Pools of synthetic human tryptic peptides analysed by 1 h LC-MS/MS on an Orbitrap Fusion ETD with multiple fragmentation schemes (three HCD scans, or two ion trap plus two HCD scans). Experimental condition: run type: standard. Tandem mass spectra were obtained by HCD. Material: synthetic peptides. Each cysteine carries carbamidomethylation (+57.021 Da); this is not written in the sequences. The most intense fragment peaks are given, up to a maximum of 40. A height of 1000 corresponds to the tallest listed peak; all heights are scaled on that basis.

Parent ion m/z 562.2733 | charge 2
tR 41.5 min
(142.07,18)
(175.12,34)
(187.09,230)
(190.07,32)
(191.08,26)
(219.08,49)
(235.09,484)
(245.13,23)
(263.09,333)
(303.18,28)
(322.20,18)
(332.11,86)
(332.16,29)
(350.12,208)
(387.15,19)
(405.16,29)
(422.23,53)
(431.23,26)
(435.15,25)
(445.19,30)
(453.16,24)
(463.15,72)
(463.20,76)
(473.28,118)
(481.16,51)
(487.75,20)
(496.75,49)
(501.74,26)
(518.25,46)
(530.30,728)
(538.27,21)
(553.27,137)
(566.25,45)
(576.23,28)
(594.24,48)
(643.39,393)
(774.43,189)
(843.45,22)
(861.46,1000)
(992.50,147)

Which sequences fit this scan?
MMSMLGGLQR - near certain, 99%

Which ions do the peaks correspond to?
175.12	y1 +R
303.18	y2 +Q
473.28	y4 +GL
530.30	y5 +G
643.39	y6 +L
322.20	y6^2+
774.43	y7 +M
861.46	y8 +S
431.23	y8^2+
992.50	y9 +M
496.75	y9^2+
263.09	b2 +MM
350.12	b3 +S
481.16	b4 +M
594.24	b5 +L
843.45	y8-H2O
422.23	y8-H2O^2+
487.75	y9-H2O^2+
332.11	b3-H2O
463.15	b4-H2O
576.23	b5-H2O
235.09	a2
453.16	a4
566.25	a5
553.27	parent-H2O^2+
191.08	int. MS-CO
219.08	int. MS
245.13	int. ML
332.16	int. SML
463.20	int. MSML

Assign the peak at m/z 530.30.
Assignment for m/z 530.30: y5, i.e. the last 5 residues (GGLQR), charge 1+.